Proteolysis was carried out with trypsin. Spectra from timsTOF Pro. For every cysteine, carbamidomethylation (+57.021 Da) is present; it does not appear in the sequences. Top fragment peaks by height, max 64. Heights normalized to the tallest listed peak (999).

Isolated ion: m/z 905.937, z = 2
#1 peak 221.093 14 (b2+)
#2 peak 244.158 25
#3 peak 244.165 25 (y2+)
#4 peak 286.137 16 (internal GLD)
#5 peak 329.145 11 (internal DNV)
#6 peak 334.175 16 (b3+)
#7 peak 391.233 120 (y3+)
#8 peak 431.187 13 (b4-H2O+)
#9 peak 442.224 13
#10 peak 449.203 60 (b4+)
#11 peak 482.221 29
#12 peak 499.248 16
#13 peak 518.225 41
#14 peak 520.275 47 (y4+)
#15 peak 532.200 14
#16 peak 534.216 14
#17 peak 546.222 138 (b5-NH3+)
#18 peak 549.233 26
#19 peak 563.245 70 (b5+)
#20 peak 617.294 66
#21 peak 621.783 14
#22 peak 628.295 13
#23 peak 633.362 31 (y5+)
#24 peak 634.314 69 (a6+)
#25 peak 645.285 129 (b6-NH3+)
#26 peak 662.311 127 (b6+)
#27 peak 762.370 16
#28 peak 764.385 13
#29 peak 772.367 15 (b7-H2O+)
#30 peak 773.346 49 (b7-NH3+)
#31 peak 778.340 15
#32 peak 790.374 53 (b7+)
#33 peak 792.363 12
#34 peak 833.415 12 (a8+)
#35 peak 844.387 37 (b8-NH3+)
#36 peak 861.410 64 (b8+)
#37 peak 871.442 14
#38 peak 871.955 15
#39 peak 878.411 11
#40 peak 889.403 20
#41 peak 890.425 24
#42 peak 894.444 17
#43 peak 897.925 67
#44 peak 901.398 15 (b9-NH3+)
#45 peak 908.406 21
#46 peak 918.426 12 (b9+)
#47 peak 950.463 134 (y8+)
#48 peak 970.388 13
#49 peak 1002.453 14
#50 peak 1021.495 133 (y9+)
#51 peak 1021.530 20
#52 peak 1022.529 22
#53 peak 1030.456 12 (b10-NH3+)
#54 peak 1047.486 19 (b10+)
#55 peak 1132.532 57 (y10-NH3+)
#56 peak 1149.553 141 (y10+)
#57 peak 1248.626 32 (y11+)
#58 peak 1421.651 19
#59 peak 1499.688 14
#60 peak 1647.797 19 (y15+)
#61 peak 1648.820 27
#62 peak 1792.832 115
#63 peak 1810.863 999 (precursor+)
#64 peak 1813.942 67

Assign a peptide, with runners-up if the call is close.
YGLDNVQAGEMLEFPK (99%)

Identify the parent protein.
ATP synthase subunit alpha (atpA, B8H5I2), residues 42 to 57.

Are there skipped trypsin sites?
No missed sites.